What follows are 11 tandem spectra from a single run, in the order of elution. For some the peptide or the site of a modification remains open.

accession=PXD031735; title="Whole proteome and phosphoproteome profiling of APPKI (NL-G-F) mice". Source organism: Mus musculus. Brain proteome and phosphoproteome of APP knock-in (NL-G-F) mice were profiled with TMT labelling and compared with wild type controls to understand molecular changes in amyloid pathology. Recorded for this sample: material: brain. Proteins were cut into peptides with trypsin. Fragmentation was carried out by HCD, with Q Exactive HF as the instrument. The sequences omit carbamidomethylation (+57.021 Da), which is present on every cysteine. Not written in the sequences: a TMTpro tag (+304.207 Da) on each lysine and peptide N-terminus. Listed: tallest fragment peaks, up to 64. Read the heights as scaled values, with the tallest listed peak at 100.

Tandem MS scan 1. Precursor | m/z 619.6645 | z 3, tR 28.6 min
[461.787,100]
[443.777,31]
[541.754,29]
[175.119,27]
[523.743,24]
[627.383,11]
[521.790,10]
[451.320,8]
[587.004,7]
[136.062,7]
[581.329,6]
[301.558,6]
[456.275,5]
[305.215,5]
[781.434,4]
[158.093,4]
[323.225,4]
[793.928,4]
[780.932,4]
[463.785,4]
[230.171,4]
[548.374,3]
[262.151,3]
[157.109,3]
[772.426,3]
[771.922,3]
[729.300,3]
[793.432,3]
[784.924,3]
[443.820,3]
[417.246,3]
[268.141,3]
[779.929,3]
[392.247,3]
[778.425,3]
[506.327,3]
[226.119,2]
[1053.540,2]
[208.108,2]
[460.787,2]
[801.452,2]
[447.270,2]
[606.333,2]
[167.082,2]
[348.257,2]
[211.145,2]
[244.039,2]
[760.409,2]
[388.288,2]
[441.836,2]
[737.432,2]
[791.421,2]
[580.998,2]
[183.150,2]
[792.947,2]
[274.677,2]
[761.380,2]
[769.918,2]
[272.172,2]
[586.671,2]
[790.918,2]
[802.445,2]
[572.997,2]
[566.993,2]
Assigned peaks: y1 +R 175.119, y3 +LE 417.246, y5 +PL 627.383, y7²⁺ +QR 456.275, b1 +S 392.247, b2²⁺ +R 274.677, y1-H2O 157.109, y1-NH3 158.093, y7-H2O²⁺ 447.270, precursor-H3PO4³⁺ 586.671, whole tag 305.215, precursor-H3PO4³⁺+i 587.004
Proposed peptides:
* SRS(ph)TEQRPLLER with an M+1 precursor [0.45]
* SRST(ph)EQRPLLER with an M+1 precursor [0.15]
* another sequence or form [0.40]
These differ only in where the modification sits.
Measured neutral mass: 1855.972 Da (M+1 peak)

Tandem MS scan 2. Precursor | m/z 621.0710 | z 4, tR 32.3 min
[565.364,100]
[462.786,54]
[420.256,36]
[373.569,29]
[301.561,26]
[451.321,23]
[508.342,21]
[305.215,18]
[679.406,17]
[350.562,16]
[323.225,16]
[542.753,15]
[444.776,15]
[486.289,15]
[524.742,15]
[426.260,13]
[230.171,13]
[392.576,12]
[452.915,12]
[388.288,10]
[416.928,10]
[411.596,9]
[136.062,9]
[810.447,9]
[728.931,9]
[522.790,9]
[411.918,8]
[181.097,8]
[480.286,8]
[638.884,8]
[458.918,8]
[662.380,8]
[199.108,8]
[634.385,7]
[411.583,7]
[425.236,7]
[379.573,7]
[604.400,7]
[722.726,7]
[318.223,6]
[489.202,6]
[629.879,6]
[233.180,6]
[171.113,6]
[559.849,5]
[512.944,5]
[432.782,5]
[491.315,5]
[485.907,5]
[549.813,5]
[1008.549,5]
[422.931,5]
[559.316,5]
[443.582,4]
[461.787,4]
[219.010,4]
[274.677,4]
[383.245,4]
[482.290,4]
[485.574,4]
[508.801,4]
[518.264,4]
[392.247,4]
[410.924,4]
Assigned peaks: y1 +K 451.321, y2 +G 508.342, y3 +G 565.364, y4 +N 679.406, y5 +M 810.447, y7 +PT 1008.549, b1 +S 392.247, b2²⁺ +R 274.677, y2-NH3 491.315, y4-NH3 662.380, whole tag 305.215
Proposed peptides:
* SRKSS(ph)GT(ph)PTMNGGK with an M+1 precursor [0.45]
* SRKS(ph)SGT(ph)PTMNGGK with an M+1 precursor [0.30]
* SRKS(ph)S(ph)GTPTMNGGK with an M+1 precursor [0.10]
* another sequence or form [0.15]
These differ only in where the modification sits.
Measured neutral mass: 2480.255 Da (M+1 peak)

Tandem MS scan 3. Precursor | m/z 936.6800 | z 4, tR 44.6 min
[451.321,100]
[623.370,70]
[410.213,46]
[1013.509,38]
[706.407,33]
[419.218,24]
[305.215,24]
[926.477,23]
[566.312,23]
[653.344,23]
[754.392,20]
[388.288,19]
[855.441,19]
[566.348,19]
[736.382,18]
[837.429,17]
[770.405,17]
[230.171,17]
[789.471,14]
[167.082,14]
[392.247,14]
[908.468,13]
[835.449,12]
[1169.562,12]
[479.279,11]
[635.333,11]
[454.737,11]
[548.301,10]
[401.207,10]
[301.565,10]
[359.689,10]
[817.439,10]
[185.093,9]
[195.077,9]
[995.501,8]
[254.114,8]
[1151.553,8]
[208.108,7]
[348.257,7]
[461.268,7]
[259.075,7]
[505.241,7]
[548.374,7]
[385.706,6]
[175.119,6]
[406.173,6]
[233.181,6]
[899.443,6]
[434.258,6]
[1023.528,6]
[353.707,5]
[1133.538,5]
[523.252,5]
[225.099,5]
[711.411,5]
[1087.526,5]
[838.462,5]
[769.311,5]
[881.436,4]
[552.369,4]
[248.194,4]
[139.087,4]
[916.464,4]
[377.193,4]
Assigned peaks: y1 +K 451.321, y2 +D 566.348, y3 +G 623.370, y4 +M(ox) 770.405, y4²⁺ 385.706, y5 +E 899.443, y7 +ST 1087.526, b1 +S 392.247, b2 +S 479.279, b3 +S 566.312, b4 +S 653.344, b5 +T 754.392, b6 +T 855.441, b7 +A 926.477, b8 +S 1013.509, y4-CH4SO 706.407, y4-CH4SO²⁺ 353.707, y4-NH3²⁺ 377.193, y5-CH4SO 835.449, y5-H2O 881.436, y7-CH4SO 1023.528, b2-H2O 461.268, b3-H2O 548.301, b4-H2O 635.333, b5-H2O 736.382, b6-H2O 837.429, b7-H2O 908.468, b8-H2O 995.501, b10-H3PO4 1169.562, internal-PS-H2O 167.082, internal-PS 185.093, internal-HS 225.099, whole tag 305.215
Proposed peptides:
* SSSSTTASSS(ph)PSTVVHSAHSEAADSTEM(ox)GDK with an M+1 precursor [0.60]
* SSSSTTASSSPSTVVHSAHS(ph)EAADSTEM(ox)GDK with an M+1 precursor [0.10]
* SSSSTTASSSPS(ph)TVVHSAHSEAADSTEM(ox)GDK with an M+1 precursor [0.10]
* SSSSTTASSSPSTVVHS(ph)AHSEAADSTEM(ox)GDK with an M+1 precursor [0.10]
* another sequence or form [0.10]
These differ only in where the modification sits.
Measured neutral mass: 3742.691 Da (M+1 peak)

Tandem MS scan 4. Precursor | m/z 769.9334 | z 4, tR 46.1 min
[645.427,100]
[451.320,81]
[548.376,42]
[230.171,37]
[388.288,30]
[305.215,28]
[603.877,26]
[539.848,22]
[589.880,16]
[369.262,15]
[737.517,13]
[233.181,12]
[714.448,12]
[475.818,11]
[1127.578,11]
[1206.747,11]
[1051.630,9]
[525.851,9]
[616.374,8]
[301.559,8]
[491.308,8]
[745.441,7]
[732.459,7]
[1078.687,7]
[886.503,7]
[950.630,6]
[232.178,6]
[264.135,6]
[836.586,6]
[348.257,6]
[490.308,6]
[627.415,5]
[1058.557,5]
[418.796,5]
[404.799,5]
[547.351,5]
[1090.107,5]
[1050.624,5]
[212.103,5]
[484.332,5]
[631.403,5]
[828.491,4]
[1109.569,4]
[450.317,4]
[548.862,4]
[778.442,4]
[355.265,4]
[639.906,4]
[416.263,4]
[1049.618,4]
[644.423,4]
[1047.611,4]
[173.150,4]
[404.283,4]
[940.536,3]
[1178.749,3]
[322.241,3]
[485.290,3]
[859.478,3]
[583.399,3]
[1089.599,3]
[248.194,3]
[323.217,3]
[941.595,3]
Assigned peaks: y1 +K 451.320, y2 +P 548.376, y3 +P 645.427, y3²⁺ 323.217, b1 +K 737.517, b1²⁺ 369.262, b2 +V 836.586, b2²⁺ 418.796, b3 +N 950.630, b3²⁺ 475.818, b4 +Q 1078.687, b4²⁺ 539.848, b5 +Q 1206.747, b5²⁺ 603.877, b10²⁺ 859.478, y3-H2O 627.415, y4-H3PO4 714.448, y5-H3PO4 828.491, y8-H3PO4²⁺ 745.441, y11-H3PO4²⁺ 886.503, a5 1178.749, internal-PN 212.103, internal-KN 547.351, whole tag 305.215
Proposed peptides:
* KVNQQPNANDKNS(ph)PPK with an M+1 precursor [0.99]
Calculated monoisotopic mass: 3074.7020 Da
Cleavages seen: 9 of 15
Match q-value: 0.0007
Measured neutral mass: 3075.704 Da (M+1 peak)

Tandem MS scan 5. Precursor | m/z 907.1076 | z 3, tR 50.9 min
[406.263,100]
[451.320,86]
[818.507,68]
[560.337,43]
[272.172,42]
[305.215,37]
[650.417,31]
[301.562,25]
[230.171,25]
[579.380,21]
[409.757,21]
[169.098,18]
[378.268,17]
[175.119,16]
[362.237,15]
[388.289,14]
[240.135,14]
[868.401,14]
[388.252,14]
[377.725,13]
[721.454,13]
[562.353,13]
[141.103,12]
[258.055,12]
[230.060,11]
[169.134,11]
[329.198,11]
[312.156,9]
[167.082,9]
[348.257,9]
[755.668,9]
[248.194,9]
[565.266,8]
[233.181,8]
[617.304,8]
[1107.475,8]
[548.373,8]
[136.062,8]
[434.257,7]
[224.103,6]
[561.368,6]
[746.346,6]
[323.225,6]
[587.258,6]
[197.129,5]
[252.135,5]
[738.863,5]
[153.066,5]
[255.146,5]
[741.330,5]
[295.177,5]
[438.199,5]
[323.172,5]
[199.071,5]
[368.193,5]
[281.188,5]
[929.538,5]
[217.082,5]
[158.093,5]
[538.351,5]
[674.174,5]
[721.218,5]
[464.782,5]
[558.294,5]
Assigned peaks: y1 +K 451.320, y2 +Q 579.380, y3 +A 650.417, y4 +A 721.454, y5 +P 818.507, y5²⁺ 409.757, b1 +T 406.263, b3 +PG 560.337, y2-H2O 561.368, y2-NH3 562.353, y6-NH3 929.538, a1 378.268, internal-PA-CO 141.103, internal-PA 169.098, internal-PV-CO 169.134, internal-PV 197.129, internal-DT-H2O 199.071, internal-DT 217.082, internal-PAA 240.135, internal-PGP 252.135, internal-PVD 312.156, internal-QPAA 368.193, whole tag 305.215
Proposed peptides:
* TPGPPS(ph)SQGS(ph)PVDTQPAAQK with an M+1 precursor [0.40]
* TPGPPSS(ph)QGS(ph)PVDTQPAAQK with an M+1 precursor [0.25]
* TPGPPS(ph)S(ph)QGSPVDTQPAAQK with an M+1 precursor [0.10]
* another sequence or form [0.25]
These differ only in where the modification sits.
Measured neutral mass: 2718.301 Da (M+1 peak)

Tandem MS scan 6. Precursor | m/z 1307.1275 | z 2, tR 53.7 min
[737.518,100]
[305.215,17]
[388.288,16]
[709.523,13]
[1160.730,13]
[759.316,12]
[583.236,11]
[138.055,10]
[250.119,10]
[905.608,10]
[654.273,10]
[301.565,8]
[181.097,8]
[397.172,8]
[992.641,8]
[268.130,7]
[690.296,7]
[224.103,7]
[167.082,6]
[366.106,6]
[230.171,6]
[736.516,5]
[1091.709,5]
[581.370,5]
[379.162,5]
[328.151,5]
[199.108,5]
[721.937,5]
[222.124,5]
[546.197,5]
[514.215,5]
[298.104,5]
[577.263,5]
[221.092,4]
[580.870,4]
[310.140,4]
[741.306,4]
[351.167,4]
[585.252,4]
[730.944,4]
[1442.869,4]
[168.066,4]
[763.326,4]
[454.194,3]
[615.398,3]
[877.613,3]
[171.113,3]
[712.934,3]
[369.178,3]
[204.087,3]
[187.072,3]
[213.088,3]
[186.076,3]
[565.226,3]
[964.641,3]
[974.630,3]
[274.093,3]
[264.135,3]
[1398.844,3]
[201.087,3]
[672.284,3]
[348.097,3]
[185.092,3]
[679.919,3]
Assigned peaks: y7 690.296, b1 +K 737.518, b3 +PA 905.608, b4 +S 992.641, b5 +V 1091.709, y7-H2O 672.284, y8-H3PO4 759.316, b4-H2O 974.630, b6-H3PO4 1160.730, a1 709.523, a3 877.613, a4 964.641, internal-PTE-H2O 310.140, internal-PTE 328.151, internal-S(ph)PT-H2O 348.097, internal-S(ph)PT 366.106, internal-PTEGE 514.215, internal-PTEGEA 585.252, whole tag 305.215
Proposed peptides:
* KPASVS(ph)PTTPTS(ph)PTEGEAS with an M+1 precursor [0.60]
* KPASVS(ph)PTT(ph)PTSPTEGEAS with an M+1 precursor [0.25]
* another sequence or form [0.15]
These differ only in where the modification sits.
Measured neutral mass: 2612.240 Da (M+1 peak)

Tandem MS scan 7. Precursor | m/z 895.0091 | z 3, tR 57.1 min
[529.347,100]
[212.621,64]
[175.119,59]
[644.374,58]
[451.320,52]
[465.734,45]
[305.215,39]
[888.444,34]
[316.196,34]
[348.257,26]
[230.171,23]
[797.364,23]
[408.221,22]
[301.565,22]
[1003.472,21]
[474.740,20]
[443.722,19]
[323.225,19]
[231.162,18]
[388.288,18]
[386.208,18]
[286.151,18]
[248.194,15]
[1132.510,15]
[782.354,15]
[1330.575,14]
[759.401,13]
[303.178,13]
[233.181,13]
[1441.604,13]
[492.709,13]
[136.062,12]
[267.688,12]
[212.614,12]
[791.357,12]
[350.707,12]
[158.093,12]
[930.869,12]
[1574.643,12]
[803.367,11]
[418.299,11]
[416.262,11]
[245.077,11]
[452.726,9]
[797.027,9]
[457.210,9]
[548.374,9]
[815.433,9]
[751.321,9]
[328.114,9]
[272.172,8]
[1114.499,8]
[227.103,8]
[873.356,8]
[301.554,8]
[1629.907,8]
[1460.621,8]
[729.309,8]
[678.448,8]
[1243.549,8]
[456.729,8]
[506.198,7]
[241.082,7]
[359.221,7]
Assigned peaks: y1 +R 175.119, y2 +Q 303.178, y3 +L 416.262, y4 +L 529.347, y5 +D 644.374, y6 +D 759.401, y7 +E 888.444, y8 +D 1003.472, y9 +E 1132.510, b1²⁺ +R 231.162, b5²⁺ 506.198, y1-NH3 158.093, y2-NH3 286.151, y9-H2O 1114.499, y10-H2O 1243.549, y11-H3PO4 1330.575, y13-H3PO4 1574.643, b3-H3PO4²⁺ 316.196, b5-H3PO4²⁺ 457.210, whole tag 305.215
Proposed peptides:
* RTS(ph)S(ph)DDES(ph)EEDEDDLLQR [0.70]
* RT(ph)SS(ph)DDES(ph)EEDEDDLLQR [0.20]
These differ only in where the modification sits.
Measured neutral mass: 2682.005 Da

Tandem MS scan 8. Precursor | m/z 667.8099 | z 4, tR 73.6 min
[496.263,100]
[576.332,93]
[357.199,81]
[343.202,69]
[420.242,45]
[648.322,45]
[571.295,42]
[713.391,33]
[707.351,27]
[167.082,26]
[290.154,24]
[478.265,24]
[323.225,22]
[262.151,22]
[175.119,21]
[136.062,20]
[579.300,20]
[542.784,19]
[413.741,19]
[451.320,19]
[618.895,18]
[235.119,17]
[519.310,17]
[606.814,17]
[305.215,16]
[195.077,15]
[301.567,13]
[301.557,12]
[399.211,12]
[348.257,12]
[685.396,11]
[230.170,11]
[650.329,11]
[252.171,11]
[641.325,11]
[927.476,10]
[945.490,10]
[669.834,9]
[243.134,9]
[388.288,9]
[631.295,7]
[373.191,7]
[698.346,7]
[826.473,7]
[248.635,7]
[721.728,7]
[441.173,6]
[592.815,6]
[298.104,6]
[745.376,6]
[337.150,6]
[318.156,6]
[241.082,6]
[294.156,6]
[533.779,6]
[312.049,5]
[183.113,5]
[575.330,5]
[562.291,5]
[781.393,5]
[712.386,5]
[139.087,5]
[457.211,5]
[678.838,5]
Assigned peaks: y1 +R 175.119, y2 +S 262.151, y3 +H 399.211, y4 +P 496.263, y4²⁺ 248.635, b1 +D 420.242, b2 +V 519.310, b3 +G 576.332, b4 +H 713.391, b4²⁺ 357.199, b5 +L 826.473, b5²⁺ 413.741, b6²⁺ +E 478.265, b7²⁺ +E 542.784, b8²⁺ +G 571.295, b9²⁺ +A 606.814, b10²⁺ +S 650.329, b11²⁺ +G 678.838, b12²⁺ +G 707.351, y5-H3PO4 579.300, y5-H3PO4²⁺ 290.154, b7-H2O²⁺ 533.779, b8-H2O²⁺ 562.291, b10-H2O²⁺ 641.325, b11-H2O²⁺ 669.834, b12-H2O²⁺ 698.346, a4 685.396, internal-PH 235.119, internal-LE 243.134, internal-VGH 294.156, whole tag 305.215
Proposed peptides:
* DVGHLEEGASGGLLSPS(ph)T(ph)PHSR with an M+1 precursor [0.60]
* DVGHLEEGASGGLLS(ph)PST(ph)PHSR with an M+1 precursor [0.35]
These differ only in where the modification sits.
Measured neutral mass: 2667.210 Da (M+1 peak)

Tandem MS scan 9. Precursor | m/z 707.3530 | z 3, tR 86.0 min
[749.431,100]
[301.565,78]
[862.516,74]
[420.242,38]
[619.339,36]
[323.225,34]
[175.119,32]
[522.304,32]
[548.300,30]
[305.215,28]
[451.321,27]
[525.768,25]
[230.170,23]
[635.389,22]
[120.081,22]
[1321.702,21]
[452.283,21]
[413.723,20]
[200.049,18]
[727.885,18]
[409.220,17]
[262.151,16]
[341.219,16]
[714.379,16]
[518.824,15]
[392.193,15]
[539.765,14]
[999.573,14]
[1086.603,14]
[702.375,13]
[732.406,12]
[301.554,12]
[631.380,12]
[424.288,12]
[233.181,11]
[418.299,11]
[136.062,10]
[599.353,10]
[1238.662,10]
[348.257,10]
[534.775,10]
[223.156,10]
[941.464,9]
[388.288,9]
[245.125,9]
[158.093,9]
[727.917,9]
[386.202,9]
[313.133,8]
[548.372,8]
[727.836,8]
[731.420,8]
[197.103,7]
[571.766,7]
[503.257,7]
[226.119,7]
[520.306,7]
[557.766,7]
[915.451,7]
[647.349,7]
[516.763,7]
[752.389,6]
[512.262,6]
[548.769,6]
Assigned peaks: y1 +R 175.119, y2 +S 262.151, y3 +F 409.220, y4 +L 522.304, y5 +L 635.389, y6 +N 749.431, y7 +I 862.516, y8 +H 999.573, y9 +S 1086.603, b1 +D 420.242, b2 +Q 548.300, b3 +A 619.339, y1-NH3 158.093, y2-NH3 245.125, y3-NH3 392.193, y6-H2O 731.420, y6-NH3 732.406, b4-H2O 702.375, a2 520.306, internal-INL 341.219, immonium F 120.081, whole tag 305.215
Proposed peptides:
* DQATS(ph)M(ox)SHINLLFSR [0.55]
* DQAT(ph)SM(ox)SHINLLFSR [0.35]
* another sequence or form [0.10]
These differ only in where the modification sits.
Measured neutral mass: 2119.037 Da

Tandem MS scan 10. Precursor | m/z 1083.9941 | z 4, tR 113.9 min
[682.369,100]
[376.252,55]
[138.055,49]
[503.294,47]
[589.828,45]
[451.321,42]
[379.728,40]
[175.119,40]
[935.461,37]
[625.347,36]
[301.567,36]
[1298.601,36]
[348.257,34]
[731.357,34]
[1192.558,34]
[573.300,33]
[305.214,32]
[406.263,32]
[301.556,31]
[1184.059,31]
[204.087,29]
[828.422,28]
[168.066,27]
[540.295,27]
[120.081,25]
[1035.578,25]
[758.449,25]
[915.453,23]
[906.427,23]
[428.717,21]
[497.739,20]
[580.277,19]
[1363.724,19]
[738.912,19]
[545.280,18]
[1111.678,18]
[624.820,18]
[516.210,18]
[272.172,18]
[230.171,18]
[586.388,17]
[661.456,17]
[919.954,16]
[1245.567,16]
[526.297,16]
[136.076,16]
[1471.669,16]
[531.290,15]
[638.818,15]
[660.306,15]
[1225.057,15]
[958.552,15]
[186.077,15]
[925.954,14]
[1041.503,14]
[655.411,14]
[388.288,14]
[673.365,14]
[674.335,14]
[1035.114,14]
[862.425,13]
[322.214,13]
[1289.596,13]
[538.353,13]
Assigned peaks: y1 +R 175.119, y5 573.300, y8 +PAS 828.422, y9 +S 915.453, b4²⁺ 428.717, b8²⁺ 638.818, b9²⁺ +A 674.335, y13-H3PO4 1245.567, y15-H3PO4 1471.669, b3-H3PO4²⁺ 322.214, b4-H3PO4 758.449, b4-H3PO4²⁺ 379.728, b7-H3PO4²⁺ 540.295, b7-H2O²⁺ 580.277, b8-H3PO4²⁺ 589.828, b9-H3PO4²⁺ 625.347, b10-H3PO4 1363.724, b10-H3PO4²⁺ 682.369, b11-H3PO4²⁺ 738.912, immonium F 120.081, immonium Y 136.076, whole tag 305.214
Proposed peptides:
* RLS(ph)DSSFVANLPN(deam)GYM(ox)PDLQRPESS(ph)SSSPASPATER with an M+1 precursor [0.50]
* RLS(ph)DSSFVANLPNGYM(ox)PDLQ(deam)RPESS(ph)SSSPASPATER with an M+1 precursor [0.25]
* another sequence or form [0.25]
Measured neutral mass: 4331.947 Da (M+1 peak)

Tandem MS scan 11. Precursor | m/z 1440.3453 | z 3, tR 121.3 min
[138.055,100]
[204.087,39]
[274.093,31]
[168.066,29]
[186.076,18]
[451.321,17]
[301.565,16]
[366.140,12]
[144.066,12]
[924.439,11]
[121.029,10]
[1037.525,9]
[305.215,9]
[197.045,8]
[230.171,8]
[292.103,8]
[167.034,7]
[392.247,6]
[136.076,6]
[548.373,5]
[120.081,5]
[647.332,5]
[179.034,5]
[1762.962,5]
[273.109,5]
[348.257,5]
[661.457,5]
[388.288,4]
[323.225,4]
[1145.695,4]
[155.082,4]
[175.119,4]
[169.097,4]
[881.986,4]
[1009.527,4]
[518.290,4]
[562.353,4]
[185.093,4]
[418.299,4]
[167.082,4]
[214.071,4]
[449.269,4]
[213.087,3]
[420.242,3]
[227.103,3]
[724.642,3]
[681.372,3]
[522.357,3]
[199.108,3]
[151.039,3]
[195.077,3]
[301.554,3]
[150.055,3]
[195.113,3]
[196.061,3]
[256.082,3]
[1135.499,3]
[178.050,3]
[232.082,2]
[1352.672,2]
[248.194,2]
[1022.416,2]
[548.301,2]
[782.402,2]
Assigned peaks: y1 +K 451.321, y3 +PL 661.457, y8 1145.695, y15 1762.962, y15²⁺ 881.986, b1 +S 392.247, b2 +G 449.269, b6 1022.416, b7 +L 1135.499, b3-H3PO4 518.290, b4-H3PO4 647.332, b6-H3PO4 924.439, b7-H3PO4 1037.525, b10-H3PO4 1352.672, immonium F 120.081, immonium Y 136.076, whole tag 305.215
Proposed peptides:
* SGS(ph)EYNLPAFM(ox)SLYS(ph)PTETPSGSSTTPSSGRPLK with an M+1 precursor [0.35]
* SGS(ph)EYNLPAFM(ox)SLYSPTET(ph)PSGSSTTPSSGRPLK with an M+1 precursor [0.30]
* SGS(ph)EYNLPAFM(ox)S(ph)LYSPTETPSGSSTTPSSGRPLK with an M+1 precursor [0.10]
* SGS(ph)EYNLPAFM(ox)SLYSPT(ph)ETPSGSSTTPSSGRPLK with an M+1 precursor [0.05]
* another sequence or form [0.20]
These differ only in where the modification sits.
Measured neutral mass: 4318.014 Da (M+1 peak)